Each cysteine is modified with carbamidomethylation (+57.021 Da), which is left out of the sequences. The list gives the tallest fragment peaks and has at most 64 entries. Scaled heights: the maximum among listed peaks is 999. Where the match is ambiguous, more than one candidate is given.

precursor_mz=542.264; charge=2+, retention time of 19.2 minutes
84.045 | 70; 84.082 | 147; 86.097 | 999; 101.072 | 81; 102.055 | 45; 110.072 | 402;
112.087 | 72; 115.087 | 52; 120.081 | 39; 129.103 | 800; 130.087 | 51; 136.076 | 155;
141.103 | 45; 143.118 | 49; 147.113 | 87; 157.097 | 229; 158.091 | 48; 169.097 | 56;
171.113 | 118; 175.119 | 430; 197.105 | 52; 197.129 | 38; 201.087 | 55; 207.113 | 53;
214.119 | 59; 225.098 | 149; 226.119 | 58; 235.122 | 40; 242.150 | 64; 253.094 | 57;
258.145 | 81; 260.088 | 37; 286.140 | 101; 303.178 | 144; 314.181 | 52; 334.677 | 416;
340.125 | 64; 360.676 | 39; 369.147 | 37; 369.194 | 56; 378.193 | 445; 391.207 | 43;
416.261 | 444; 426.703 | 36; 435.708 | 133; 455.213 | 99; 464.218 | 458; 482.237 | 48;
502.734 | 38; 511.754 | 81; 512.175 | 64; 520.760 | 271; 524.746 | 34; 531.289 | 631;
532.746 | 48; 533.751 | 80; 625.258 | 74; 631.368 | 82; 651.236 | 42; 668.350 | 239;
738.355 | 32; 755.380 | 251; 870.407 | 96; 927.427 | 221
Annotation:
imm(Q-NH3): 84.05
imm(L/I): 86.10
imm(Q): 101.07
imm(H): 110.07
imm(R-NH3): 112.09
a1: 129.10
b1: 157.10
y1-NH3: 158.09
y1: 175.12
SH-CO internal: 197.11
b2: 214.12
SH internal: 225.10
LQ internal: 242.15
HD internal: 253.09
GDS internal: 260.09
y2: 303.18
y5++: 334.68
DSH internal: 340.13
y6++: 378.19
y3: 416.26
y7-H2O++: 426.70
y7++: 435.71
y8++: 464.22
y4: 531.29
prec-NH3++: 533.75
y5: 668.35
y6-NH3: 738.36
y6: 755.38
y7: 870.41
y8: 927.43
Candidates:
1) (carb)-LGDSHDLQR (confidence 0.99)
Mods: carbamylation on the N-terminus
Elemental formula: C43H70N16O17
Calculated monoisotopic mass: 1082.5105 Da
Intensity explained: 75%
Precursor neutral mass: 1082.513 Da

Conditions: Species of origin: Homo sapiens. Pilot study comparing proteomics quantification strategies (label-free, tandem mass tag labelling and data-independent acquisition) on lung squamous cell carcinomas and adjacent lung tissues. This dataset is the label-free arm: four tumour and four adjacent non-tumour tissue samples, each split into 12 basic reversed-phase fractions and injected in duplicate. Experimental condition: material: lung tissue; clinical group: adjacent non-tumor lung; method: label-free LC-MS/MS, Q Exactive, basic reversed-phase fractionation; fraction: bRPLC fraction 11. Protease: trypsin. Precursors were fragmented using HCD.